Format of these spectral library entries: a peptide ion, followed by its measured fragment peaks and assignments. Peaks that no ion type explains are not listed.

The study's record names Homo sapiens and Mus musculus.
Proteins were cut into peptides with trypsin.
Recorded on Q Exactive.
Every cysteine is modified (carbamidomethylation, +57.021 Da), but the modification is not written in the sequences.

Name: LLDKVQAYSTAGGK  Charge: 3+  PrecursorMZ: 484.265
129.102 100 y1-H2O
130.085 33 y1-NH3
136.075 69 imm. Y
147.111 37 y1
199.179 52 a2
204.133 12 y2
244.129 24 y3-NH3
261.154 13 y3
332.190 10 y4
343.197 12 int(DKV)
433.242 11 y5
520.271 27 y6
683.332 14 y7
737.357 10 y8-NH3
754.370 27 y8
882.433 27 y9
981.502 22 y10
Estimated probability: 99%

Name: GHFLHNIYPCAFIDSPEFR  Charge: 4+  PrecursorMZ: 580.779
120.080 94 imm. F
136.075 100 imm. Y
175.118 28 y1
195.087 6 b2
230.094 6 int(PC-CO)
258.089 16 int(PC)
274.642 7 y4++
322.186 30 y2
329.126 8 int(PCA)
353.674 14 b6++
410.213 8 b7++
491.745 24 b8++
540.274 8 b9++
548.282 20 y4
635.311 55 y5
750.341 53 y6
819.417 8 b7
982.485 40 b8
Estimated probability: 99%